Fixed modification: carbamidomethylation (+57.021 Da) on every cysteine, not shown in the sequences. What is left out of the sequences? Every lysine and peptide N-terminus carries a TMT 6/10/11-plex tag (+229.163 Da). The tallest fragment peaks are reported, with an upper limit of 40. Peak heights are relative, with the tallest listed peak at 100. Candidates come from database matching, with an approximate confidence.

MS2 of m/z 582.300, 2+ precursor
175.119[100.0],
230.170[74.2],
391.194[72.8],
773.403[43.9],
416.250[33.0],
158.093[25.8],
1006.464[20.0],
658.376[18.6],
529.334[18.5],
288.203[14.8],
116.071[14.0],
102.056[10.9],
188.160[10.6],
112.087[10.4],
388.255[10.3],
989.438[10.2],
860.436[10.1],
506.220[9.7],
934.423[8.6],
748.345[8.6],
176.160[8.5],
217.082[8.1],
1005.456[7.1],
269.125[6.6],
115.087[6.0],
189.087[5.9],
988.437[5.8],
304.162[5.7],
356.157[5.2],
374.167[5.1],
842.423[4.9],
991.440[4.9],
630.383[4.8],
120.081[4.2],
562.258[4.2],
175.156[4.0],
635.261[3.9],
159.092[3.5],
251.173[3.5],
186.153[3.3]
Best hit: WLEDSER
Assignment confidence: firm, 99%
Next best: nothing close
PTMs: only the fixed ones
Formula: C48[13C]4H79N12[15N]O17
Calculated mass: 1162.5821 Da
Share of listed intensity explained: 78%
Bond coverage: 6 of 6
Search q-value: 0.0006
Source protein: Leucine-rich repeat flightless-interacting protein 2 (Lrrfip2, A0A668KLE1)
Order not fixed by the main ion series: none
Ion assignments: 175.119 = y1, 304.162 = y2, 391.194 = y3, 506.220 = y4, 635.261 = y5, 748.345 = y6, 416.250 = b1, 529.334 = b2, 658.376 = b3, 773.403 = b4, 860.436 = b5, 158.093 = y1-17, 374.167 = y3-17, 842.423 = b5-18, 388.255 = a1, 630.383 = a3, 189.087 = SE-28 internal, 217.082 = SE internal, 102.056 = E immonium, 112.087 = R-17 immonium, 159.092 = W immonium, 230.170 = intact tag

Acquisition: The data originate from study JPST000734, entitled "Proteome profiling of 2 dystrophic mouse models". The biological material was derived from Mus musculus. Sample details: strain: C57BL/6 background; material: tibialis anterior muscle; health: mixed: healthy and Duchenne muscular dystrophy models; time: 16 weeks of age; multiplexed genotypes: wild type, mdx, mdx52 (3 mice each); fraction: IEF fraction 24. The digestion used trypsin. Precursors were fragmented using HCD; instrument: Q Exactive.